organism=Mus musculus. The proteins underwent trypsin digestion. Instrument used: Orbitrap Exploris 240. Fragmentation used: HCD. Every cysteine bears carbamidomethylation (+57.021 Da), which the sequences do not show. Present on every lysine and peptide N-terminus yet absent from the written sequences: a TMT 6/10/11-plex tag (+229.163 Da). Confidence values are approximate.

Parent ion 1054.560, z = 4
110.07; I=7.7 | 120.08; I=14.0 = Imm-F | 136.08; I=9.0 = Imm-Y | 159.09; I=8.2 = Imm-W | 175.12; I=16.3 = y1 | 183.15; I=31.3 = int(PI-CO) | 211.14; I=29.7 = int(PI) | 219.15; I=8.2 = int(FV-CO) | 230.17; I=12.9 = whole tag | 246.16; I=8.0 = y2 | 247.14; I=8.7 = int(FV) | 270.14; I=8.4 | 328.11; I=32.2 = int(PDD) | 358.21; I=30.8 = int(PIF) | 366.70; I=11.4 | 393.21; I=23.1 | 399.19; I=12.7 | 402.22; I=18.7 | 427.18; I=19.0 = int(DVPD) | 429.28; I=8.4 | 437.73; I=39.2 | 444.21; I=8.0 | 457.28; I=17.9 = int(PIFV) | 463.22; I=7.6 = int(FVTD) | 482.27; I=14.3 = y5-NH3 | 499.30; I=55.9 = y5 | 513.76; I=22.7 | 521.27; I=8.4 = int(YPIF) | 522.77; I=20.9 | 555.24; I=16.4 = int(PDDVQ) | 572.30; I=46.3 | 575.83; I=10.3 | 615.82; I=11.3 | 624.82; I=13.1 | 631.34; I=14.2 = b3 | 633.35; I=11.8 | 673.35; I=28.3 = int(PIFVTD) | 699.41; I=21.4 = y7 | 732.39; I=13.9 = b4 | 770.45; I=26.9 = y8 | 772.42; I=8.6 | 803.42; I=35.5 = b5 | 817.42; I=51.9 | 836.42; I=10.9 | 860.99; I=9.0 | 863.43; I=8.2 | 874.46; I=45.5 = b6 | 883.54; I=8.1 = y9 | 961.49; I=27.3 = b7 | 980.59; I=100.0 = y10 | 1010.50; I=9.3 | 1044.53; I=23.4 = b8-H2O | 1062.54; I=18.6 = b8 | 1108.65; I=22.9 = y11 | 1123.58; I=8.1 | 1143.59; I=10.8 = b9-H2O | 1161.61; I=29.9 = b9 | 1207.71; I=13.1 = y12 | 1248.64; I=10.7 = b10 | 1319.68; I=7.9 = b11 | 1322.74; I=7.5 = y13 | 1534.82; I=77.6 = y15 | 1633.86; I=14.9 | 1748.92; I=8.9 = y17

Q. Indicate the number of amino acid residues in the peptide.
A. Residues: 38.

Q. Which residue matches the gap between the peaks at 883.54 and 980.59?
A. The gap amounts to 97.05; the matching residue is proline (P) at residue mass 97.05.

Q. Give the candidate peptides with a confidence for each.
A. SWQTAASTVSASNLIYPIFVTDVPDDVQPIASLPGVAR (confident, 99%)

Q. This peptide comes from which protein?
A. Delta-aminolevulinic acid dehydratase (Alad, P10518), residues 18 to 55.

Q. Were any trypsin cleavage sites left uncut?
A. Zero.

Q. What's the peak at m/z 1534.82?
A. m/z 1534.82 is y15: the last 15 residues (PDDVQPIASLPGVAR), charge 1+.